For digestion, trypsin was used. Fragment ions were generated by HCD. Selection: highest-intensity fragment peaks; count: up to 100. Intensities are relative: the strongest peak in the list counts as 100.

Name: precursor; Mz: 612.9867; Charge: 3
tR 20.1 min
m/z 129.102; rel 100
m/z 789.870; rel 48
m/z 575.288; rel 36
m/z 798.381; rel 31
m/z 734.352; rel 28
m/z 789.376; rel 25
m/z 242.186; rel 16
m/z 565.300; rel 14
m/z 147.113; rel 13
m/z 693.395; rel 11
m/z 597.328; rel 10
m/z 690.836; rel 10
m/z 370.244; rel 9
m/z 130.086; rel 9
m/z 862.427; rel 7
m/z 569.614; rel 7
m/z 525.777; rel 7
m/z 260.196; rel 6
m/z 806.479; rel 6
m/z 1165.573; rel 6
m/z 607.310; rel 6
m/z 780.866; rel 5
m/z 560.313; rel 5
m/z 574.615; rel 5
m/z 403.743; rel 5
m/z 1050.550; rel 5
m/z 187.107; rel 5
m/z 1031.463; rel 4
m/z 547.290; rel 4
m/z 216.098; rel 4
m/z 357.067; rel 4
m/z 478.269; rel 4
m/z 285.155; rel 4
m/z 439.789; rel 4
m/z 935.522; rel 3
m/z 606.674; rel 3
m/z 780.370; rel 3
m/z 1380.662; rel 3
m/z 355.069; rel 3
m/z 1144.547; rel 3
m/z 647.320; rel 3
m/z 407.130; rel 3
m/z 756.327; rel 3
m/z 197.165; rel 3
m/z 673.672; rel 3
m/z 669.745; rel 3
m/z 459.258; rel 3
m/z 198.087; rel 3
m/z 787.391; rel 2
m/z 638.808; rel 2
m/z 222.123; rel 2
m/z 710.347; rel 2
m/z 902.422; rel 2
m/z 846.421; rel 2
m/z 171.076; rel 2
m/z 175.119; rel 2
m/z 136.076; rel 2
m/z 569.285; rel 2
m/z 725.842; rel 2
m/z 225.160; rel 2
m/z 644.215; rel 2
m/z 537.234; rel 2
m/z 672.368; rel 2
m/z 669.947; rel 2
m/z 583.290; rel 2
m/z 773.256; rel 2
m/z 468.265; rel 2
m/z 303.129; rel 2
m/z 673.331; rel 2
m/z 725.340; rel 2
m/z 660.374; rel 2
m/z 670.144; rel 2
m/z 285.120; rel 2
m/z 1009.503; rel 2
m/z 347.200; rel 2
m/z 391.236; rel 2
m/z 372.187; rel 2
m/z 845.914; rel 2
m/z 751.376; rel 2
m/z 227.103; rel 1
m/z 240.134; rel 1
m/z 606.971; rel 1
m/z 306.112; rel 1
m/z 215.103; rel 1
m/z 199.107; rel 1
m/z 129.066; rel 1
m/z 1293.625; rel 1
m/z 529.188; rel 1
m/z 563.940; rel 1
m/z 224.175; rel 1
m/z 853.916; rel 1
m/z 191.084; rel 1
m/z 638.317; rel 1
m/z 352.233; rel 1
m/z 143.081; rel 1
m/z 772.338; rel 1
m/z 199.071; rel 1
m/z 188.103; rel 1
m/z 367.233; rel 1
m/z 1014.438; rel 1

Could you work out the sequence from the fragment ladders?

The precursor at m/z 612.9867 with charge 3+ has a neutral mass of 1835.938 Da.

Beginning at water plus a proton (19.018), read the y ions from the C-terminus:
y1 147.113: +128.095 = K
y2 260.196: +113.083 = L/I
y3 391.236: +131.040 = M
y4 478.269: +87.033 = S
y5 565.300: +87.031 = S
y6 693.395: +128.095 = K
y7 806.479: +113.084 = L/I
y8 935.522: +129.043 = E
y9 1050.550: +115.028 = possibly D
y10 1165.573: +115.023 = D
y11 1293.625: +128.052 = Q
y12 1380.662: +87.037 = S
Taking the last y ion from MH+ leaves 456.28 = an unresolved gap

b series, read from the N-terminus, beginning at a proton (1.007):
b2 242.186: +241.179 = possibly K + L/I
b3 370.244: +128.058 = Q
b? 672.368: +302.124 = an unresolved gap
b? 787.391: +115.023 = D
b? 902.422: +115.031 = possibly D
b? 1031.463: +129.041 = E
b? 1144.547: +113.084 = L/I

Given the precursor mass, the b ion at 370.244 and the y ion at 1380.662 break bonds that are 87.05 apart: S

So far the sequence reads (241.179 Da)QSSQD(115.031 Da)ELKSSMLK, with masses in place of the unread parts. Mass does not tell L from I, so L stands for either.

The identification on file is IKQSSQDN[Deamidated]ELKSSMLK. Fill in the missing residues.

241.179 = IK (calculated 241.179)
115.031 = N[Deamidated] (calculated 115.027)
Total: 1835.930 Da calculated, 1835.938 Da from the precursor.

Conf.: 99%
What each peak is:
ion	m/z
y1	147.113
y2	260.196
y3	391.236
y4	478.269
y5	565.300
y6	693.395
y6++	347.200
y7	806.479
y7++	403.743
y8	935.522
y8++	468.265
y9	1050.550
y9++	525.777
y10	1165.573
y10++	583.290
y11	1293.625
y11++	647.320
y12	1380.662
y12++	690.836
y13++	734.352
y14++	798.381
y15++	862.427
y15+++	575.288
b2	242.186
b3	370.244
b6	672.368
b7	787.391
b8	902.422
b9	1031.463
b10	1144.547
b14++	789.376
b15++	845.914
y1-H2O	129.102
y1-NH3	130.086
y5-H2O	547.290
y8-H2O++	459.258
y11-H2O++	638.317
y11-NH3++	638.808
y13-H2O++	725.340
y13-NH3++	725.842
y14-NH3++	789.870
y15-NH3++	853.916
b2-H2O	224.175
b2-NH3	225.160
b3-H2O	352.233
b9-NH3	1014.438
b14-H2O++	780.370
b14-NH3++	780.866
p-NH3+++	607.310
int QS-CO	188.103
int QS-H2O	198.087
int QS	216.098
int QSS-H2O	285.120
int QSS	303.129
int SSM	306.112
b15++ 13C	846.421